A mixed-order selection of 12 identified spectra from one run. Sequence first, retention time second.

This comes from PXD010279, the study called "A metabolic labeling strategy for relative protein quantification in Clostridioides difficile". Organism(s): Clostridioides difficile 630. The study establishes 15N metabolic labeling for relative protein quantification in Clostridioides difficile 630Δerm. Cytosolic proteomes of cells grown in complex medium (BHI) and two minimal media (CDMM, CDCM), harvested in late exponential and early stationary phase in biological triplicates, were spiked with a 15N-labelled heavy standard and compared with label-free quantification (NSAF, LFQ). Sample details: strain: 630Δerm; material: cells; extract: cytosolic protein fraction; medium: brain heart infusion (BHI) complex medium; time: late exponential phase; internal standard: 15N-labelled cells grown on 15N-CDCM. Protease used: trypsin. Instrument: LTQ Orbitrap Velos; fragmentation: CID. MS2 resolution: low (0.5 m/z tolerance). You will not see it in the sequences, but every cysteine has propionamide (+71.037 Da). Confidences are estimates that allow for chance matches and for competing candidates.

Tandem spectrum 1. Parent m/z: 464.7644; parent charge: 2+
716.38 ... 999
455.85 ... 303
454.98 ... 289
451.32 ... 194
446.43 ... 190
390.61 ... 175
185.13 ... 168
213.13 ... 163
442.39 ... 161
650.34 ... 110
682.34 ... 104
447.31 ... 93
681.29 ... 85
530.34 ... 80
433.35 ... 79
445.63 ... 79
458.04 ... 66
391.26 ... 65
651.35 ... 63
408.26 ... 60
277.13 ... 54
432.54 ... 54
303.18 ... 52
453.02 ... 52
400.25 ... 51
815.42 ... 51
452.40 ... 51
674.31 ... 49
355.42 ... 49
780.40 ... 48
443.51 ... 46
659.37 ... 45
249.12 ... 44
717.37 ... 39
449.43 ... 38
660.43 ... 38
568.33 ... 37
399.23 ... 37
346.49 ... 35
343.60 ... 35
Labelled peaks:
mz,ion
303.18,y3 +AGR
530.34,y5 +NL
659.37,y6 +E
716.38,y7 +G
815.42,y8 +V
408.26,y8(2+)
213.13,b2 +IV
185.13,a2
455.85,prec-H2O(2+)
717.37,y7+i
Proposed sequence: IVGENLAGR
ID confidence: confident, 99%
Recorded at 30.7 min

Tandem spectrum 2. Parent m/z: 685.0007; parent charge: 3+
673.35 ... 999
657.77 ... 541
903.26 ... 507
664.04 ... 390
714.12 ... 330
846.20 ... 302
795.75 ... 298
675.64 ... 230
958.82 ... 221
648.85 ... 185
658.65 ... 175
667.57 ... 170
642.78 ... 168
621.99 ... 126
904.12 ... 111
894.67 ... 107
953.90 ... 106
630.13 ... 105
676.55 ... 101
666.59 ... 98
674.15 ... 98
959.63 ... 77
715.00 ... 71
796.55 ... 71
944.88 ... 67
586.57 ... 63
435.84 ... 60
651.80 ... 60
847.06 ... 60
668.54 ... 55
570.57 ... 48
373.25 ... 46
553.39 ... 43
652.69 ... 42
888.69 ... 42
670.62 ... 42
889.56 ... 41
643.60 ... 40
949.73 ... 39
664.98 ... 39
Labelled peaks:
mz,ion
373.25,y3 +IIK
435.84,y7(2+)
586.57,y10(2+) +GED
621.99,y11(2+) +A
657.77,y12(2+) +A
714.12,y13(2+) +I
795.75,y14(2+) +Y
846.20,y15(2+) +T
903.26,y16(2+) +N
670.62,b12(2+)
953.90,b17(2+) or y17(2+)
Proposed sequence: M[Oxidation]TNTYIAAGEDRPEDIIK
ID confidence: confident, 99%
Recorded at 49.2 min

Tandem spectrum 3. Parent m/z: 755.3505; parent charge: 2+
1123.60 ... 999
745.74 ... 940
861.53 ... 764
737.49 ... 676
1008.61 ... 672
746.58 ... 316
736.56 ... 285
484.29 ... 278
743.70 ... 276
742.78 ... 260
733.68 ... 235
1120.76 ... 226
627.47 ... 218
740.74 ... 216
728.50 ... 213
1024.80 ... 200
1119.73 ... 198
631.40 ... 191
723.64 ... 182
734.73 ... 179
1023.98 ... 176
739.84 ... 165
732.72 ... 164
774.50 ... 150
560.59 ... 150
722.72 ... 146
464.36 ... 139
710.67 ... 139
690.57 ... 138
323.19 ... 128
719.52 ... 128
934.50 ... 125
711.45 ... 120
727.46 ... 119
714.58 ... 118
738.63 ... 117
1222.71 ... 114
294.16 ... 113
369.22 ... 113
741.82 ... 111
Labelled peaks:
mz,ion
294.16,y2 +FK
464.36,y4 +GL
627.47,y5 +Y
774.50,y6 +M[Oxidation]
861.53,y7 +S
1008.61,y8 +F
1123.60,y9 +D
1222.71,y10 +V
736.56,b7
369.22,b4-H2O
484.29,b5-H2O
631.40,b6-H2O
Proposed sequence: EGTVDFSM[Oxidation]YGLFK
ID confidence: confident, 99%
Recorded at 69.7 min

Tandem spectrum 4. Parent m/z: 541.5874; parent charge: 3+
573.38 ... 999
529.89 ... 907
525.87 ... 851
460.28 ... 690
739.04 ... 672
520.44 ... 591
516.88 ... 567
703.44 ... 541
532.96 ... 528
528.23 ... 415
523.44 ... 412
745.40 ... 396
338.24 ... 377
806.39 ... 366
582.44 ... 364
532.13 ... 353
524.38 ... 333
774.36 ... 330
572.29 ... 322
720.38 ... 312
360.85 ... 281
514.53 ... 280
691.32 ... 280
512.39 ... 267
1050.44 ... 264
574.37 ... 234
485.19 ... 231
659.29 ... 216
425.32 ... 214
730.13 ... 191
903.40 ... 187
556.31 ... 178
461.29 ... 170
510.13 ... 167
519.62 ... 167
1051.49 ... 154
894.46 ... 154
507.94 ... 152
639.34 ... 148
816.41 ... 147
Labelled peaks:
mz,ion
460.28,y4
573.38,y5 +L
720.38,y6 +M[Oxidation]
360.85,y6(2+)
572.29,b5
659.29,b6 +S
774.36,b7 +D
903.40,b8 +E
1050.44,b9 +M[Oxidation]
525.87,b9(2+)
582.44,b10(2+) +L
639.34,b11(2+) +N
703.44,b12(2+) +Q
739.04,b13(2+) +A
556.31,y5-NH3
516.88,b9-H2O(2+)
730.13,b13-H2O(2+)
425.32,b4 or y7(2+)
461.29,y4+i
574.37,y5+i
Proposed sequence: NPVNFSDEM[Oxidation]LNQAK
ID confidence: confident, 99%
Recorded at 41.6 min

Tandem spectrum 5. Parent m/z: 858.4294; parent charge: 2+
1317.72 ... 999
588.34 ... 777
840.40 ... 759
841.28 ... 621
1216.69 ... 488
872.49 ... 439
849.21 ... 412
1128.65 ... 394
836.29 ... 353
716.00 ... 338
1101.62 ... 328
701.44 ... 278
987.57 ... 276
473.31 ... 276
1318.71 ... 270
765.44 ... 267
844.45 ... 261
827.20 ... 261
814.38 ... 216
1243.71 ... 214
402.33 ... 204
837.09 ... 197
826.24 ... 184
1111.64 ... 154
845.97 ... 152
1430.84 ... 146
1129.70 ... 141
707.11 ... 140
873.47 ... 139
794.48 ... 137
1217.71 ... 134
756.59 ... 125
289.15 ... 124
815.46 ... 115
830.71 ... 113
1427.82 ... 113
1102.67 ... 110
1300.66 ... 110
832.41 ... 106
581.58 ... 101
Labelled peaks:
mz,ion
289.15,y2 +NR
402.33,y3 +L
473.31,y4 +A
588.34,y5 +D
701.44,y6 +I
872.49,y8 +GN
987.57,y9 +D
1101.62,y10 +N
1216.69,y11 +D
1317.72,y12 +T
1430.84,y13 +I
716.00,y13(2+)
765.44,y14(2+) +V
844.45,b8
1128.65,b11 +GNI
1243.71,b12 +D
1427.82,b14 +AL
1300.66,y12-NH3
707.11,y13-H2O(2+)
756.59,y14-H2O(2+)
1111.64,b11-NH3
849.21,prec-H2O(2+)
873.47,y8+i
1102.67,y10+i
1129.70,b11+i
1217.71,y11+i
1318.71,y12+i
Proposed sequence: VSVITDNDGNIDALNR
ID confidence: confident, 99%
Recorded at 50.1 min

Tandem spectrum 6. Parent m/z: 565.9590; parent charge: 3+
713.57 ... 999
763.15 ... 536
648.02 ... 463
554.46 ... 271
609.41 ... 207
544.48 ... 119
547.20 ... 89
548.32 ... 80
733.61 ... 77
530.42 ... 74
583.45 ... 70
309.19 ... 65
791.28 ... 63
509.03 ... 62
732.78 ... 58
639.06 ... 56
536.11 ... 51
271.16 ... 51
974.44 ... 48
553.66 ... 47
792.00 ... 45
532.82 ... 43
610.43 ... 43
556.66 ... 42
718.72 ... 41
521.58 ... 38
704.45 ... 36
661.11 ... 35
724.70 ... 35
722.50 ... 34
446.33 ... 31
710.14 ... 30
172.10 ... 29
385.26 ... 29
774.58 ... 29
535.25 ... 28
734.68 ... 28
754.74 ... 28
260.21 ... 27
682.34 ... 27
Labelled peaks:
mz,ion
260.21,y2 +LK
446.33,y4 +AD
609.41,y5 +Y
722.50,y6 +I
532.82,y9(2+) +VDK
583.45,y10(2+) +T
648.02,y11(2+) +E
713.57,y12(2+) +M
763.15,y13(2+) +V
547.20,y14(3+) +N
172.10,b2 +GN
271.16,b3 +V
974.44,b9
544.48,b10(2+) +I
385.26,b4-NH3
610.43,y5+i
Proposed sequence: GNVMETVDKIYADLK
ID confidence: confident, 99%
Recorded at 94.3 min

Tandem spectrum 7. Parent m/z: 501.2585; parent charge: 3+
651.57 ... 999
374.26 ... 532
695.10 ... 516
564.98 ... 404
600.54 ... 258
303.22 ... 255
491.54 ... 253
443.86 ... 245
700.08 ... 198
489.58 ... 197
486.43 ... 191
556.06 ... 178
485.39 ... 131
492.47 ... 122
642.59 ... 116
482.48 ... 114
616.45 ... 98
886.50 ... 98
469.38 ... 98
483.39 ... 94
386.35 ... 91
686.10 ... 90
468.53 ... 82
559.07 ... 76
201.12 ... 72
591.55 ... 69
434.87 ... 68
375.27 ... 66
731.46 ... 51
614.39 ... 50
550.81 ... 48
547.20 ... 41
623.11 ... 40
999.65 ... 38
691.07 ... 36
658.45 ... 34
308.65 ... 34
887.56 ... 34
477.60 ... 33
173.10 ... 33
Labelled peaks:
mz,ion
303.22,y3 +GAR
374.26,y4 +A
616.45,y6 +LE
308.65,y6(2+)
731.46,y7 +D
559.07,y10(2+) +KQE
623.11,y11(2+) +Q
651.57,y12(2+) +G
695.10,y13(2+) +S
201.12,b2 +LS
886.50,b8
443.86,b8(2+)
999.65,b9 +L
564.98,b10(2+) +E
600.54,b11(2+) +A
485.39,y5-H2O
686.10,y13-H2O(2+)
491.54,b9-H2O(2+)
556.06,b10-H2O(2+)
591.55,b11-H2O(2+)
173.10,a2
386.35,b4 or b7(2+)
642.59,y12-H2O(2+) or b6
375.27,y4+i
887.56,b8+i
Proposed sequence: LSGQKQEDLEAGAR
ID confidence: confident, 99%
Recorded at 26.7 min

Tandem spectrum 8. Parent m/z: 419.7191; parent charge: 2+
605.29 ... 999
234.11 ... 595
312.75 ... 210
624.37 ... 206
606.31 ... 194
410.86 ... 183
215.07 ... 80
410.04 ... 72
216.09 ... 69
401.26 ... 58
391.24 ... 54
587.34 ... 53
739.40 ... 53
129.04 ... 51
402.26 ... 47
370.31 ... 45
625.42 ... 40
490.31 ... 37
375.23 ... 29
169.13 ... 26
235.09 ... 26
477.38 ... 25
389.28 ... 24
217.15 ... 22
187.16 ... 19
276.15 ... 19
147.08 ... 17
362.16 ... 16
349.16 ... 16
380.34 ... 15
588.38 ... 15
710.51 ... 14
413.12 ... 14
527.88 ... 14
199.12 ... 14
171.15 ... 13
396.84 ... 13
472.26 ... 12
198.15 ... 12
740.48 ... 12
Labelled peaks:
mz,ion
234.11,y2 +SK
349.16,y3 +D
477.38,y4 +K
624.37,y5 +F
312.75,y5(2+)
739.40,y6 +D
370.31,y6(2+)
215.07,b2 +VD
490.31,b4 +FK
605.29,b5 +D
129.04,y1-H2O
587.34,b5-H2O
410.86,prec-H2O(2+)
625.42,y5+i
740.48,y6+i
Proposed sequence: VDFKDSK
ID confidence: confident, 99%
Recorded at 19.1 min

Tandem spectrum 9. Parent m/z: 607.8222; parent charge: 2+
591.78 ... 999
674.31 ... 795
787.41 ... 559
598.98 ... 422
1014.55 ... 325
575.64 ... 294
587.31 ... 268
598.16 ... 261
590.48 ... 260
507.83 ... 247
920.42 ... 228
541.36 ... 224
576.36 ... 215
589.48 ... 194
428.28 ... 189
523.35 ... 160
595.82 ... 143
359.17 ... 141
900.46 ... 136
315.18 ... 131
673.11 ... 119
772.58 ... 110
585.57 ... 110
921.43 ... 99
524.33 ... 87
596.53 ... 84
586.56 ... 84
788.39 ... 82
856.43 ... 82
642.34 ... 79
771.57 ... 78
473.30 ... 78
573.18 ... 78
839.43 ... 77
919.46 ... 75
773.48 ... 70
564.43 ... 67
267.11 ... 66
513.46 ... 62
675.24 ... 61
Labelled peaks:
mz,ion
359.17,y3 +PDK
473.30,y4 +N
587.31,y5 +N
674.31,y6 +S
787.41,y7 +L
900.46,y8 +L
1014.55,y9 +N
507.83,y9(2+)
564.43,y10(2+) +I
315.18,b3 +SIN
428.28,b4 +L
541.36,b5 +L
856.43,b8 +SNN
523.35,b5-H2O
839.43,b8-NH3
513.46,a5
598.98,prec-H2O(2+)
675.24,y6+i
788.39,y7+i
Proposed sequence: SINLLSNNPDK
ID confidence: confident, 99%
Recorded at 42.6 min

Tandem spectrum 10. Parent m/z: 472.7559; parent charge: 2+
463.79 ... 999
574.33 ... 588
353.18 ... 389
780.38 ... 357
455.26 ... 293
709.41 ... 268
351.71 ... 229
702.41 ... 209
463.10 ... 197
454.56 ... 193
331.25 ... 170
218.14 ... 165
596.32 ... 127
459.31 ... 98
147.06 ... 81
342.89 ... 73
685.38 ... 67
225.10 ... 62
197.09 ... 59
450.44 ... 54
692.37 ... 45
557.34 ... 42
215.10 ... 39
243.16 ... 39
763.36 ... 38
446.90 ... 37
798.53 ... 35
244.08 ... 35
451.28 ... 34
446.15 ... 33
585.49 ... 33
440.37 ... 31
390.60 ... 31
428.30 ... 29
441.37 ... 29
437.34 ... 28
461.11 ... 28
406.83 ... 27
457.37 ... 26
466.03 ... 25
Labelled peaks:
mz,ion
147.06,y1 +K
218.14,y2 +A
331.25,y3 +L
459.31,y4 +Q
574.33,y5 +D
702.41,y6 +Q
351.71,y6(2+)
243.16,b2 +EI
557.34,y5-NH3
685.38,y6-NH3
225.10,b2-H2O
353.18,b3-H2O
596.32,b5-H2O
709.41,b6-H2O
780.38,b7-H2O
215.10,a2
463.79,prec-H2O(2+)
Proposed sequence: EIQDQLAK
ID confidence: confident, 99%
Recorded at 28.3 min

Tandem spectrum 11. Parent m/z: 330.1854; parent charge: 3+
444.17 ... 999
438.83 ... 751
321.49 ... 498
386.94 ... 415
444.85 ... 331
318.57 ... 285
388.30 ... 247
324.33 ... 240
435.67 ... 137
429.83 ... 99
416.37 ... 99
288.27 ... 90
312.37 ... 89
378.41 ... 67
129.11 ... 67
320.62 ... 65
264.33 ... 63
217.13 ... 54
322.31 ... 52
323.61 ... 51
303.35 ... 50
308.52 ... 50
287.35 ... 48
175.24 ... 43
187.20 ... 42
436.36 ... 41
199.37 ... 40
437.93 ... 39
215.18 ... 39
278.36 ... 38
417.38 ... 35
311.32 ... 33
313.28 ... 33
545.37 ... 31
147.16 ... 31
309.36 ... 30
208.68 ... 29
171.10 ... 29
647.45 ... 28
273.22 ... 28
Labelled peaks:
mz,ion
175.24,y1 +R
288.27,y2 +L
416.37,y3 +Q
545.37,y4 +E
273.22,y4(2+)
386.94,y6(2+) +KV
217.13,b2 +TD
287.35,b5(2+) +KVE
435.67,y7-H2O(2+) or y7-NH3(2+)
444.17,b4 or y7(2+)
324.33,prec-H2O(3+)
417.38,y3+i
Proposed sequence: TDKVEQLR
ID confidence: confident, 99%
Recorded at 24.5 min

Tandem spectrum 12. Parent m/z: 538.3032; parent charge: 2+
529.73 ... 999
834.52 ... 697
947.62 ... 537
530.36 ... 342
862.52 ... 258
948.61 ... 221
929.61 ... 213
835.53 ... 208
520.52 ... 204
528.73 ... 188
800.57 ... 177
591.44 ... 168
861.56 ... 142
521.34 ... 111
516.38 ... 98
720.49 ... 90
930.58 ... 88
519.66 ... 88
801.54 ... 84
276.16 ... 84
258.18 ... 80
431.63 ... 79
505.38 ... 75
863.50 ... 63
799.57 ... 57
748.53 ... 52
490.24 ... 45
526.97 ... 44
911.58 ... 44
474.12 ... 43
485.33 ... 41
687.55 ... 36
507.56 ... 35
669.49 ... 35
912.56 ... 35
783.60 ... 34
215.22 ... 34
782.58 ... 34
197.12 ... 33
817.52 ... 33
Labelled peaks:
mz,ion
276.16,y2 +EK
490.24,y4 +TI
591.44,y5 +T
720.49,y6 +E
834.52,y7 +N
947.62,y8 +I
485.33,b4
687.55,b6 +TT
800.57,b7 +I
929.61,b8 +E
258.18,y2-H2O
817.52,y7-NH3
669.49,b6-H2O
782.58,b7-H2O
783.60,b7-NH3
911.58,b8-H2O
529.73,prec-H2O(2+)
801.54,b7+i
835.53,y7+i
948.61,y8+i
Proposed sequence: KINETTIEK
ID confidence: confident, 99%
Recorded at 28.7 min